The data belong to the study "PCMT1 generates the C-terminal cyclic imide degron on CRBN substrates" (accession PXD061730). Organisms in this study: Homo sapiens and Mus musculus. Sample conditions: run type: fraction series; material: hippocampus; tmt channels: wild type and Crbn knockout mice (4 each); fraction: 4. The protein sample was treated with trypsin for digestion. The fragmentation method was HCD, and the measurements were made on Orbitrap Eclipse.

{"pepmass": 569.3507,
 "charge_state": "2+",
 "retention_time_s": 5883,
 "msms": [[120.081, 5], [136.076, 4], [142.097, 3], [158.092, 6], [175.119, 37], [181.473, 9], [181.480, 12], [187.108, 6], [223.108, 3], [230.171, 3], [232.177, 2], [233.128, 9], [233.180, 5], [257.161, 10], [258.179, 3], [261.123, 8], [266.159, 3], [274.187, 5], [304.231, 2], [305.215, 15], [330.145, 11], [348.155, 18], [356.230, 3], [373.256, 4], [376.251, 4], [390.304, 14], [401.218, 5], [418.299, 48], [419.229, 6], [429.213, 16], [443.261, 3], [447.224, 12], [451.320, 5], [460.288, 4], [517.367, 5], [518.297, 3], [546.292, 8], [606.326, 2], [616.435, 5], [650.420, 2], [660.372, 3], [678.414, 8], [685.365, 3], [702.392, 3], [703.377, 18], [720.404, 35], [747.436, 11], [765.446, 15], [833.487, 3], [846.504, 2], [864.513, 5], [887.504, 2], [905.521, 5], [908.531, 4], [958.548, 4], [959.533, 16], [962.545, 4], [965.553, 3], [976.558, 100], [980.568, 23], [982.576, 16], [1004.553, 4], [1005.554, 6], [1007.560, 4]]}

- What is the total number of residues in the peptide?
  Length: 7 residues.

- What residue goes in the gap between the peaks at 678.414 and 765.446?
  Difference 87.032, in line with serine (S) (residue mass 87.032).

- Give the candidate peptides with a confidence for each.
  [+304.2071]-LPYSVVR - fairly high, 95%

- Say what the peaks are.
  Imm-Y = 136.08, y1-NH3 = 158.09, y1 = 175.12, y2-NH3 = 257.16, y2 = 274.19, whole tag = 305.22, int. PYS-H2O = 330.15, int. PYS = 348.16, y3-NH3 = 356.23, y3 = 373.26, a1 = 390.30, b1 = 418.30, y4-NH3 = 443.26, int. PYSV = 447.22, y4 = 460.29, int. PYSVV = 546.29, y5-NH3 = 606.33, a3 = 650.42, b3 = 678.41, y6-H2O = 702.39, y6-NH3 = 703.38, y6 = 720.40, b4-H2O = 747.44, b4 = 765.45, b5-H2O = 846.50, b5 = 864.51

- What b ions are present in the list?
  b1, b3, b4 and b5.

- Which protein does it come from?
  Alpha-2-macroglobulin-like protein 1 (A2ML1, A8K2U0, Homo sapiens), residues 796 to 802 (not unique: other genes encoding it, 9).